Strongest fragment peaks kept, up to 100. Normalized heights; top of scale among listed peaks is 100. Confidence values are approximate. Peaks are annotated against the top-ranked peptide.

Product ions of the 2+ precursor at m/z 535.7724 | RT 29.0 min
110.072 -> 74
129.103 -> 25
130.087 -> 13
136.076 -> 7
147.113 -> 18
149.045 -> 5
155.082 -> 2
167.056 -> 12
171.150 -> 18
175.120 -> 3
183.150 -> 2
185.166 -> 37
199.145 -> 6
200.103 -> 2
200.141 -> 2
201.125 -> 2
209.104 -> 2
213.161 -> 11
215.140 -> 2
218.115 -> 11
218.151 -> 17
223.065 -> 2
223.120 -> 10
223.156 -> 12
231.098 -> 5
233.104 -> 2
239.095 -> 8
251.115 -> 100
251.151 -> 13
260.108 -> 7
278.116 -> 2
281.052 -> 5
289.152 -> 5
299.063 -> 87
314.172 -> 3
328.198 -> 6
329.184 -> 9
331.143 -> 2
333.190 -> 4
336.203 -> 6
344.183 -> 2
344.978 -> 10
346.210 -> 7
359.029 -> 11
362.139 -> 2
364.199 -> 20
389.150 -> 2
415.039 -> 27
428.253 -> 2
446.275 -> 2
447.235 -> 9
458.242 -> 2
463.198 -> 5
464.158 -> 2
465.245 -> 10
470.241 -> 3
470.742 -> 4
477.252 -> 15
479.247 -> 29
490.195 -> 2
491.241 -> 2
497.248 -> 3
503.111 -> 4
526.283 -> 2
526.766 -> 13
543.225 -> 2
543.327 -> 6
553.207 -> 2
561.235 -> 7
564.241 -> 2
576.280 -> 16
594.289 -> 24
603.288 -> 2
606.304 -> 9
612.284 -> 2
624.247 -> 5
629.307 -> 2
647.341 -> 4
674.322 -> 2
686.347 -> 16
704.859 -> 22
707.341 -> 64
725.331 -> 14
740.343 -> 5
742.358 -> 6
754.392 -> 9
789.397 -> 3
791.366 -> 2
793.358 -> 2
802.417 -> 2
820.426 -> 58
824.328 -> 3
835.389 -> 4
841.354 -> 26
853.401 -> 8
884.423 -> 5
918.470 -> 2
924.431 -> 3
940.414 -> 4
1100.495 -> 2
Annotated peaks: y1 147.11, y2 218.15, y3 346.21, y4 477.25, y6 707.34, y7 820.43, y8(2+) 479.25, b2 251.12, b3 364.20, b4 465.25, b5 594.29, b6 725.33, b8 924.43, y1-18 129.10, y1-17 130.09, y2-18 200.14, y2-17 201.13, y3-18 328.20, y3-17 329.18, y7-18 802.42, y8-18(2+) 470.24, b2-18 233.10, b4-18 447.24, b5-18 576.28, a2 223.12, a3 336.20, precursor-18(2+) 526.77, QA internal 200.10, LT internal 215.14, HL-28 internal 223.16, TE internal 231.10, HL internal 251.15, MQ internal 260.11, MQA internal 331.14, LTE internal 344.18, TEM internal 362.14, EMQ internal 389.15, TEMQ internal 490.20, imm H 110.07
ID: (+42.01)-AHLTEMQAK (99%)
Molecular formula: C45H75N13O15S | Precursor mass error: +7.1 ppm | Intensity explained: 57% | Backbone bonds with an ion: 8 of 8 | From protein: Leupaxin (LPXN, O60711) | Residues: 98-106 | Taxon: Homo sapiens | Precursor neutral mass: 1069.530 Da

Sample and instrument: Origin (species): Homo sapiens. Peptides were fragmented with HCD.